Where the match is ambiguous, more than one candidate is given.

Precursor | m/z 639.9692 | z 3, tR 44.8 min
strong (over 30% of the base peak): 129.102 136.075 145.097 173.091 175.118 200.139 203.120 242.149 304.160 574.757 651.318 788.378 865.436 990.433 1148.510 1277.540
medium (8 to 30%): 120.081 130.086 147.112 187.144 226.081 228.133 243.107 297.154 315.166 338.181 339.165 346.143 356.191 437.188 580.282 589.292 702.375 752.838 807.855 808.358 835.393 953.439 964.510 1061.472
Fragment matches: 175.118: y1, 338.181: y2, 580.282: y4, 651.318: y5, 788.378: y6, 990.433: y8, 1061.472: y9, 1148.510: y10, 574.757: y10^2+, 1277.540: y11, 752.838: y13^2+, 173.091: b2, 808.358: y14-NH3^2+, 145.097: a2, 200.139: int. NL-CO, 228.133: int. NL, 242.149: int. IQ, 243.107: int. QN, 356.191: int. IQN, 136.075: Imm-Y
Possible peptides:
- TAIQNLESASDHAQNYR	almost certain, 99%
Calculated monoisotopic mass: 1916.8977 Da | Mass error: -6.2 ppm | Share of listed intensity explained: 59% | Bond coverage: 11 of 16 | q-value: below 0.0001 | Protein match: Intron Large complex component GCFC2 (Gcfc2, Q8BKT3) | Residues: 294-310 | Species: Mus musculus | Order not shown by the fragments: T1-A2, I3-Q4, N5-L6, S10-D11, Q14-N15

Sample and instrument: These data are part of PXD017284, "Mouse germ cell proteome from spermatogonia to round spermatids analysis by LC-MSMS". The analysed material came from Mus musculus. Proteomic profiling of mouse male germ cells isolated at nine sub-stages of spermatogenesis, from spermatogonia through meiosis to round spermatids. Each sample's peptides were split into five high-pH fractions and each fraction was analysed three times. Recorded for this sample: material: male germ cells; fraction: fraction 1. Proteolysis: trypsin. Mass spectrometer Q Exactive HF, fragmentation HCD.